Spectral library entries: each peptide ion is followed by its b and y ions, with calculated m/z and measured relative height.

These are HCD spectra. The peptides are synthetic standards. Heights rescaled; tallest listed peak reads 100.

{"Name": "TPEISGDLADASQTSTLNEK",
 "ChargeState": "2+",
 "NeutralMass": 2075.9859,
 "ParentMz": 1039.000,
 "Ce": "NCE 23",
 "mz": [147.113, 276.155, 328.150, 390.198, 441.234, 503.282, 528.266, 604.330, 691.362, 700.315, 792.410, 813.399, 875.429, 884.436, 920.468, 939.950, 988.476, 999.463, 1007.500, 1070.500, 1078.537, 1157.532, 1193.564, 1264.602, 1285.591, 1377.686, 1492.713, 1549.734, 1636.766, 1687.802],
 "intensity": [10, 14, 50, 58, 71, 15, 49, 29, 40, 74, 62, 70, 24, 58, 14, 14, 46, 58, 87, 49, 71, 12, 94, 100, 12, 46, 10, 42, 39, 11],
 "label": ["y1", "y2", "b3", "y3", "b4", "y4", "b5", "y5", "y6", "b7", "y7", "b8", "y17++", "b9", "y8", "y18++", "y19++", "b10", "y9", "b11", "y10", "b12", "y11", "y12", "b13", "y13", "y14", "y15", "y16", "b17"]}

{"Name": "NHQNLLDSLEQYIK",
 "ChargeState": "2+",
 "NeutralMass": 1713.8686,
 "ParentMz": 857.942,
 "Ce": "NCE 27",
 "mz": [147.113, 252.109, 260.197, 380.168, 423.260, 494.211, 551.319, 607.295, 720.379, 728.347, 732.391, 800.920, 835.406, 880.477, 995.504, 1108.589, 1164.564, 1221.672, 1292.623, 1335.715, 1463.774],
 "intensity": [23, 100, 17, 35, 16, 15, 17, 27, 19, 10, 7, 32, 20, 25, 31, 30, 13, 16, 9, 46, 35],
 "label": ["y1", "b2", "y2", "b3", "y3", "b4", "y4", "b5", "b6", "b12++", "y12++", "y13++", "b7", "y7", "y8", "y9", "b10", "y10", "b11", "y11", "y12"]}

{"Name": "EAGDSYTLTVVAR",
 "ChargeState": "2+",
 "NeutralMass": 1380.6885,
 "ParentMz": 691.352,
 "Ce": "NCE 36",
 "mz": [175.119, 201.087, 246.156, 258.108, 345.224, 373.135, 444.293, 460.167, 545.341, 658.425, 759.472, 922.536, 1009.568, 1124.595, 1181.616, 1252.653],
 "intensity": [23, 9, 13, 2, 19, 2, 19, 2, 49, 47, 100, 43, 37, 10, 26, 2],
 "label": ["y1", "b2", "y2", "b3", "y3", "b4", "y4", "b5", "y5", "y6", "y7", "y8", "y9", "y10", "y11", "y12"]}

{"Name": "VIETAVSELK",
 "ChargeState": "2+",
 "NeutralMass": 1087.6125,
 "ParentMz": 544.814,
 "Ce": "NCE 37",
 "mz": [147.113, 213.160, 260.197, 342.202, 374.216, 389.239, 443.250, 476.271, 514.287, 575.340, 646.377, 747.425, 876.467, 989.551],
 "intensity": [26, 74, 55, 6, 1, 17, 1, 93, 3, 37, 33, 57, 100, 12],
 "label": ["y1", "b2", "y2", "b3", "y7++", "y3", "b4", "y4", "b5", "y5", "y6", "y7", "y8", "y9"]}